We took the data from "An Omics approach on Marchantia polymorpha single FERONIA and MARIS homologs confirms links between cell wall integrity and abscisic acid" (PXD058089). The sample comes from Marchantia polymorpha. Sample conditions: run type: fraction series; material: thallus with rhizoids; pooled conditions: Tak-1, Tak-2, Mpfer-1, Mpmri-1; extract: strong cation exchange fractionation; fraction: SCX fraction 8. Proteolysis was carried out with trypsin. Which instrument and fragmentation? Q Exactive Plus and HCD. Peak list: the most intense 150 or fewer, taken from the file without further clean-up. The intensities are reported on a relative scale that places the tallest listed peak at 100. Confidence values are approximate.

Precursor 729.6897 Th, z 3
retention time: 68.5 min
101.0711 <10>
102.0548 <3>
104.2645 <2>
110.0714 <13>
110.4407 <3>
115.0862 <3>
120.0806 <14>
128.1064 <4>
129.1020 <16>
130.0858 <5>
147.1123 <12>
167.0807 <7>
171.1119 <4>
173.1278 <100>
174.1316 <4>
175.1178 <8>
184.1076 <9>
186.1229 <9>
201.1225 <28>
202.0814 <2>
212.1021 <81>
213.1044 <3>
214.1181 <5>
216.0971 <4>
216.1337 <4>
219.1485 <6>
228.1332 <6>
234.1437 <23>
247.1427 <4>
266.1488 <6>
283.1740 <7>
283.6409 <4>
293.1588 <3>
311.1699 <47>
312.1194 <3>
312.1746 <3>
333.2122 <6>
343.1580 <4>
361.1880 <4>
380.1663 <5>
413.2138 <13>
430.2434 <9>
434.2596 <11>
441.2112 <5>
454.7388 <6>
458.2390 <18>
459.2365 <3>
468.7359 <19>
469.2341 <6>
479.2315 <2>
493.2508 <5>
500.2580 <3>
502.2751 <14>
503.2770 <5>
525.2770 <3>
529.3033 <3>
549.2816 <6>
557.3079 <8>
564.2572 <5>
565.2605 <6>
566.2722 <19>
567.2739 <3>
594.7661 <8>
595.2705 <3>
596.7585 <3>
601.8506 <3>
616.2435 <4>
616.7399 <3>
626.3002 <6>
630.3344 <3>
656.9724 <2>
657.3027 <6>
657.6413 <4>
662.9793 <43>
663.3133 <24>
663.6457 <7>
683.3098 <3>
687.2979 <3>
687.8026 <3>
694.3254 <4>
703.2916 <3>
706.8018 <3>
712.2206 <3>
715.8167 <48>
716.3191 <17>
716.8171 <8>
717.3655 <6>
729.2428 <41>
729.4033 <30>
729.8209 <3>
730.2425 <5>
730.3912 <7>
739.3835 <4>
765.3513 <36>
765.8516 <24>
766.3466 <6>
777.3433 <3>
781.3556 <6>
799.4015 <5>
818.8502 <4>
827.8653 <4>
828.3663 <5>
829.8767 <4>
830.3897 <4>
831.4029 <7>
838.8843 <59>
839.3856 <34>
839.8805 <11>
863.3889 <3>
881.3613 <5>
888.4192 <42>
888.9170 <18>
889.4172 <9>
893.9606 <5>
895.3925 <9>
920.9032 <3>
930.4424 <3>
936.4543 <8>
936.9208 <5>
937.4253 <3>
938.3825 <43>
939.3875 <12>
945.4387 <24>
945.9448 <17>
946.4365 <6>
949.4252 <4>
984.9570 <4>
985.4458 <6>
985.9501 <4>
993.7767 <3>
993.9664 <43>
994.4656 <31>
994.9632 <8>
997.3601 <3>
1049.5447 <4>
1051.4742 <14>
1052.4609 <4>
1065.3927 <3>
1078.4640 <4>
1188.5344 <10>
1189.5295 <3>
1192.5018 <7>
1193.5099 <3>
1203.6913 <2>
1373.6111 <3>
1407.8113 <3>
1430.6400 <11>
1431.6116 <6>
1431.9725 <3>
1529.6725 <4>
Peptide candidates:
* TVPNVFVGGQHIGGC[Carbamidomethyl]DDTVSK	99%
Mods: carbamidomethylation on C15
Calculated mass: 2186.0426 Da
Intensity explained: 70%
Bond coverage: 16 of 20
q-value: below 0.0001
Protein: Glutaredoxin domain-containing protein (Mp_5g00480, A0AAF6BDG7)
Protein positions: 66-86
Species: Marchantia polymorpha
Precursor neutral mass: 2186.047 Da
Order taken from the database: T1-V2, G9-Q10, G14-D16
Marked peaks:
101.0711 → imm Q
110.0714 → imm H
120.0806 → imm F
129.1020 → y1-H2O
130.0858 → y1-NH3
147.1123 → y1
171.1119 → internal IG
173.1278 → a2
174.1316 → a2 isotope
184.1076 → internal PN-CO
186.1229 → internal NV-CO
201.1225 → b2
212.1021 → internal PN
213.1044 → internal PN isotope
214.1181 → internal NV
216.1337 → y2-H2O
219.1485 → internal VF-CO
228.1332 → internal IGG
234.1437 → y2
247.1427 → internal VF
311.1699 → internal VPN
312.1746 → internal VPN isotope
333.2122 → y3
361.1880 → internal NVF
380.1663 → internal GGQH
434.2596 → y4
458.2390 → internal PNVF
549.2816 → y5
557.3079 → internal PNVFV
594.7661 → y11++
595.2705 → y11++ isotope
662.9793 → y19+++
663.3133 → y19+++ isotope
663.6457 → y19+++ 2nd isotope
715.8167 → y14++
716.3191 → y14++ isotope
716.8171 → y14++ 2nd isotope
765.3513 → y15++
765.8516 → y15++ isotope
766.3466 → y15++ 2nd isotope
829.8767 → y16-H2O++
838.8843 → y16++
839.3856 → y16++ isotope
839.8805 → y16++ 2nd isotope
881.3613 → y8
888.4192 → y17++
888.9170 → y17++ isotope
889.4172 → y17++ 2nd isotope
936.9208 → y18-NH3++
937.4253 → y18-NH3++ isotope
938.3825 → y9
939.3875 → y9 isotope
945.4387 → y18++
945.9448 → y18++ isotope
984.9570 → y19-H2O++
985.4458 → y19-NH3++
985.9501 → y19-NH3++ isotope
993.9664 → y19++
994.4656 → y19++ isotope
994.9632 → y19++ 2nd isotope
1051.4742 → y10
1188.5344 → y11
1189.5295 → y11 isotope
1373.6111 → y13